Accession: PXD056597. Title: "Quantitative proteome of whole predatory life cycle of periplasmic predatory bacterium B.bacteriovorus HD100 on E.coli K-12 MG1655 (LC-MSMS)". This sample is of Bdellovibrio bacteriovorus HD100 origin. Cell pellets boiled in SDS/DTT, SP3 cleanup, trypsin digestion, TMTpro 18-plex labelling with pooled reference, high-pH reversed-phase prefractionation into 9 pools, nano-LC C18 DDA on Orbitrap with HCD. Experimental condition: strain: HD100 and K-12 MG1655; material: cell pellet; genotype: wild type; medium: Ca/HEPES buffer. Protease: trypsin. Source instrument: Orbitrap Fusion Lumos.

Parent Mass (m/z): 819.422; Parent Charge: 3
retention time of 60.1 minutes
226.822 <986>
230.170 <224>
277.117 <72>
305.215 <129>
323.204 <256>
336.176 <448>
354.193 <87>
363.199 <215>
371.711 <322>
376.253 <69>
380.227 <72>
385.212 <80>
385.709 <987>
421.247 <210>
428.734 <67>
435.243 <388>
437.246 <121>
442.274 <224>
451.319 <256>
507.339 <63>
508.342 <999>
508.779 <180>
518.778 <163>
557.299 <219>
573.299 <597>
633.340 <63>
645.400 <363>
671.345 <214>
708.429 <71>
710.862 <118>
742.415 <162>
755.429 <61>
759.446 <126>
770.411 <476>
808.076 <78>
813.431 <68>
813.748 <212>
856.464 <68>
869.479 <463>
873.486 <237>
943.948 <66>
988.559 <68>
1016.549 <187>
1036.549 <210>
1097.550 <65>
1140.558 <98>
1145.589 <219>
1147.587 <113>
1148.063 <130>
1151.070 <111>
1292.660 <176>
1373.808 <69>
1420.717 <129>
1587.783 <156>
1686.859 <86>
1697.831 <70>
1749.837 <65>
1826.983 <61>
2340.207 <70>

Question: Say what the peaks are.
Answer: y1 at 451.319, y2 at 508.342, y3 at 645.400, y3²⁺ at 323.204, y4 at 759.446, y4²⁺ at 380.227, y5 at 873.486, y5²⁺ at 437.246, y6 at 1036.549, y6²⁺ at 518.778, y10 at 1587.783, y11 at 1686.859, b1 at 442.274, b2 at 557.299, b3 at 671.345, b3²⁺ at 336.176, b4 at 770.411, b4²⁺ at 385.709, b5 at 869.479, b5²⁺ at 435.243, b6 at 1016.549, b6²⁺ at 508.779, b7 at 1145.589, b7²⁺ at 573.299, b8 at 1292.660, b9 at 1420.717, b9²⁺ at 710.862, b11 at 1697.831, y4-NH3 at 742.415, y4-NH3²⁺ at 371.711, y5-NH3 at 856.464, y5-NH3²⁺ at 428.734, y7-NH3 at 1147.587, a6 at 988.559, precursor-NH3³⁺ at 813.748, int. FE at 277.117, whole tag at 305.215

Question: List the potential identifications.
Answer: (tmtpro)-HDNVVFEFQYNNHGK(tmtpro) (0.99)

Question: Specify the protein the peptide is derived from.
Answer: Uncharacterized protein (Bd2746, Q6MJM7), residues 205 to 219.

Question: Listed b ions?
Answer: b1, b2, b3, b4, b5, b6, b7, b8, b9 and b11.

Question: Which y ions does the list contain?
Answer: y1, y2, y3, y4, y5, y6, y10 and y11.

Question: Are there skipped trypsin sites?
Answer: It has none.